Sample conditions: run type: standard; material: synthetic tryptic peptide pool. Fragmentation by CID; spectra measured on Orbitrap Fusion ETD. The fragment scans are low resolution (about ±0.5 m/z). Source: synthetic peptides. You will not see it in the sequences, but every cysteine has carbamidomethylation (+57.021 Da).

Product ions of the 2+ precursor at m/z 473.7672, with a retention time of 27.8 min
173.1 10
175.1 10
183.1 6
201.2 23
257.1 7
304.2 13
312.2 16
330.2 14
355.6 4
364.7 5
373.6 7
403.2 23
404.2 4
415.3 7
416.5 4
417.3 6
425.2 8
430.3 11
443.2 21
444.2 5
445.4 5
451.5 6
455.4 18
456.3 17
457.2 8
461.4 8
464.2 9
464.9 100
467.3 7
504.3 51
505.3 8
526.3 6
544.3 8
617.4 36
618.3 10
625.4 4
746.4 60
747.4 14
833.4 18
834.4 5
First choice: LSELTVER
Match probability: 99%
Next best: n/a
Calculated mass: 945.5131 Da | Error: +7.1 ppm | Backbone bonds with an ion: 7 of 7 | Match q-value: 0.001 | Neutral mass: 945.520 Da | Specificity: one end was not made by the enzyme
Annotated peaks:
173.1 10 a2
175.1 10 y1
183.1 6 b2-H2O
201.2 23 b2
257.1 7 ?
304.2 13 y2
312.2 16 b3-H2O
330.2 14 b3
355.6 4 ?
364.7 5 ?
373.6 7 ?
403.2 23 y3
404.2 4 y3 isotope
415.3 7 a4
416.5 4 ?
417.3 6 y7++
425.2 8 b4-H2O
430.3 11 ?
443.2 21 b4
444.2 5 b4 isotope
445.4 5 ?
451.5 6 ?
455.4 18 ?
456.3 17 ?
457.2 8 ?
461.4 8 ?
464.2 9 ?
464.9 100 p-H2O++
467.3 7 ?
504.3 51 y4
505.3 8 y4 isotope
526.3 6 b5-H2O
544.3 8 b5
617.4 36 y5
618.3 10 y5 isotope
625.4 4 b6-H2O
746.4 60 y6
747.4 14 y6 isotope
833.4 18 y7
834.4 5 y7 isotope